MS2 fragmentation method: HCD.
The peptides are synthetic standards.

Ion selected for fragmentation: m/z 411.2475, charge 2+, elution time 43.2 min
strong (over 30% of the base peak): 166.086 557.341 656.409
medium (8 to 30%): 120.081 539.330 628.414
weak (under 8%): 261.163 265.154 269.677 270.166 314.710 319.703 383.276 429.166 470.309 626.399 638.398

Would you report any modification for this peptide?
No, none.

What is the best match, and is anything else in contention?
RLLSSVF
Match confidence: confident

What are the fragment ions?
120.08 [Imm-F], 166.09 [y(1)], 265.15 [y(2)], 270.17 [b(5)-18^2], 319.70 [b(6)-18^2], 383.28 [b(3)], 470.31 [b(4)], 539.33 [b(5)-18], 557.34 [b(5)], 628.41 [a(6)], 638.40 [b(6)-18], 656.41 [b(6)]

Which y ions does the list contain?
y1 and y2.